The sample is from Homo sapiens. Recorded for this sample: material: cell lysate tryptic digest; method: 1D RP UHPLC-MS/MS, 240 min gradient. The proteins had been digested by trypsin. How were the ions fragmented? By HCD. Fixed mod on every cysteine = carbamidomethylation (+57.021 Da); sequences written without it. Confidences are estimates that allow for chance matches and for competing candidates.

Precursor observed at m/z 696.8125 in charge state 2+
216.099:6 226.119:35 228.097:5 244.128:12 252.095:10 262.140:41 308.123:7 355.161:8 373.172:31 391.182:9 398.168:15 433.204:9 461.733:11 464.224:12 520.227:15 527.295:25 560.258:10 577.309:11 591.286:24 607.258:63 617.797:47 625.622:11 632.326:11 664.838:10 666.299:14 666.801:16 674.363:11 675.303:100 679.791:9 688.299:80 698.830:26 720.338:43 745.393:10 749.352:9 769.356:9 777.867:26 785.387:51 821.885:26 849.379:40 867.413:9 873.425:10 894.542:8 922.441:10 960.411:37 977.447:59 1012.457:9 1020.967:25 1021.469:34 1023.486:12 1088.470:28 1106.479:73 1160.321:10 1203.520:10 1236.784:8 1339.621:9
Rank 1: [+43.0058]-DKEQELSEEDK (99%)
Chemical formula: C55H89N15O27; Calculated mass: 1391.6052 Da; Precursor mass error: +3.7 ppm; Cleavages seen: 9 of 10; From protein: 26S proteasome non-ATPase regulatory subunit 2 (PSMD2, Q13200); Precursor neutral mass: 1391.610 Da; Order taken from the database: D10-K11
Ions assigned: 688.299 (precursor-17^2); 1106.479 (y9); 607.258 (y5); 977.447 (y8); 617.797 (y10^2); 720.338 (y6); 262.140 (y2); 849.379 (y7); 960.411 (y8-17); 373.172 (y3-18); 1088.470 (y9-18); 398.168 (b3-18); 520.227 (y4); 244.128 (y2-18); 391.182 (y3)